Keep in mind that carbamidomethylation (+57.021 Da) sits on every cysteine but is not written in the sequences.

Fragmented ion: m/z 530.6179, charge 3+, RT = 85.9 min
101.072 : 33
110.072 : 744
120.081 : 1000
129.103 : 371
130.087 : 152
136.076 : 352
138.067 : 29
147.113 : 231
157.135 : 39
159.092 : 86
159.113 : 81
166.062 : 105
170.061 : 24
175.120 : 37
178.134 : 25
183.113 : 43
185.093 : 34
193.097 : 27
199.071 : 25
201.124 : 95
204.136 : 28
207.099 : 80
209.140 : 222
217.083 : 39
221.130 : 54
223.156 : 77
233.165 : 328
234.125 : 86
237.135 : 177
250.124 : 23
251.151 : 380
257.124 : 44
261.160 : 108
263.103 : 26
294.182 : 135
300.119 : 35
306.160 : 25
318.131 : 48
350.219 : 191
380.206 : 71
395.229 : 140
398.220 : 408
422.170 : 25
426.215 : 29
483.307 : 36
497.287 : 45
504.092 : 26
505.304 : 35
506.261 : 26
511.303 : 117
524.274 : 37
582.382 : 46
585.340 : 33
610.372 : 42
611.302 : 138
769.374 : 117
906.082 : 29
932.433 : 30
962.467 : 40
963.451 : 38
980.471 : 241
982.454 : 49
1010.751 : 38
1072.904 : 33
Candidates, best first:
#1 LFIHVPNGTSETFK | 98%
Elemental formula: C74H112N18O21
Calculated mass: 1588.8249 Da
Matched intensity: 76%
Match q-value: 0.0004
Residues whose order the peaks leave open: L1-F2, I3-H4, P6-N7, G8-T9
What each peak is:
101.072 : 33 <none>
110.072 : 744 <imm(H)>
120.081 : 1000 <imm(F)>
129.103 : 371 <y1-H2O>
130.087 : 152 <y1-NH3>
136.076 : 352 <none>
138.067 : 29 <none>
147.113 : 231 <y1>
157.135 : 39 <none>
159.092 : 86 <none>
159.113 : 81 <none>
166.062 : 105 <none>
170.061 : 24 <none>
175.120 : 37 <none>
178.134 : 25 <none>
183.113 : 43 <none>
185.093 : 34 <none>
193.097 : 27 <none>
199.071 : 25 <internal SE-H2O>
201.124 : 95 <none>
204.136 : 28 <none>
207.099 : 80 <none>
209.140 : 222 <internal HV-CO>
217.083 : 39 <internal SE>
221.130 : 54 <none>
223.156 : 77 <internal IH-CO>
233.165 : 328 <a2>
234.125 : 86 <none>
237.135 : 177 <internal HV>
250.124 : 23 <none>
251.151 : 380 <internal IH>
257.124 : 44 <none>
261.160 : 108 <b2>
263.103 : 26 <none>
294.182 : 135 <y2>
300.119 : 35 <internal TSE-H2O>
306.160 : 25 <none>
318.131 : 48 <internal TSE>
350.219 : 191 <internal IHV>
380.206 : 71 <none>
395.229 : 140 <y3>
398.220 : 408 <internal FIH>
422.170 : 25 <none>
426.215 : 29 <none>
483.307 : 36 <a4>
497.287 : 45 <internal FIHV>
504.092 : 26 <none>
505.304 : 35 <none>
506.261 : 26 <y4-H2O>
511.303 : 117 <b4>
524.274 : 37 <y4>
582.382 : 46 <none>
585.340 : 33 <none>
610.372 : 42 <b5>
611.302 : 138 <y5>
769.374 : 117 <y7>
906.082 : 29 <none>
932.433 : 30 <none>
962.467 : 40 <y9-H2O>
963.451 : 38 <y9-NH3>
980.471 : 241 <y9>
982.454 : 49 <none>
1010.751 : 38 <none>
1072.904 : 33 <none>

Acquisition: Recorded for this sample: organism: Treponema sp. T19; material: cell pellet. The digestion used trypsin. Instrument of acquisition: Q Exactive.